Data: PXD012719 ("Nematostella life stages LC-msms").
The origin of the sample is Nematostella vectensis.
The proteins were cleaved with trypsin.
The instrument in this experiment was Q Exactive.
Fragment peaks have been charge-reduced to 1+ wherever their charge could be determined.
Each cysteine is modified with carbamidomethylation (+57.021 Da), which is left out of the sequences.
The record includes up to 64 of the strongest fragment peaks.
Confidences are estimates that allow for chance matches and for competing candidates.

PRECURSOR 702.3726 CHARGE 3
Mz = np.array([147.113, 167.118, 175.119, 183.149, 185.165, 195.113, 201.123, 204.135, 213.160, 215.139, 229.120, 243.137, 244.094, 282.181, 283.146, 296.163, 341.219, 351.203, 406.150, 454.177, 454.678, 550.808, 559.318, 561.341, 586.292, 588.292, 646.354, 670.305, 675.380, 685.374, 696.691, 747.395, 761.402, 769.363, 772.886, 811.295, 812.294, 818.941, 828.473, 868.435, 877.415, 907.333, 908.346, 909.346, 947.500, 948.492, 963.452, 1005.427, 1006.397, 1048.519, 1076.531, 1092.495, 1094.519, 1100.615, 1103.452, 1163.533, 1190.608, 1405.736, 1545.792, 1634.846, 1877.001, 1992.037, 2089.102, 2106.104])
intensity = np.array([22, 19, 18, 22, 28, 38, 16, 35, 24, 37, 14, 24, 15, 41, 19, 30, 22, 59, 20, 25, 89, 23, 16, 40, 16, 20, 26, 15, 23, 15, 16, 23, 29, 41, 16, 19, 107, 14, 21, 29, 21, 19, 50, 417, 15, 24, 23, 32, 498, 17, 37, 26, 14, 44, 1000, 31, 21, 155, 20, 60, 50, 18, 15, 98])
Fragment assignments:
147.113  y1 +K
204.135  y2 +G
351.203  y3 +F
561.341  y5 +PI
675.380  y6 +N
1100.615  y10
550.808  y10++
1634.846  y14
1877.001  y16 +NK
1992.037  y17 +D
229.120  b2 +LD
586.292  b5 +NKD
877.415  b7 +QY
772.886  b13++
201.123  a2
696.691  p-NH3+++
Proposed peptide: LDNKDQYKPNTLNPIFGK (probable, 90%)
Modified residues: none; Mass error: +0.3 ppm; From protein: C2 domain-containing protein (NEMVEDRAFT_v1g98802, A7RZG6); Location: 1394-1411; Organism: Nematostella vectensis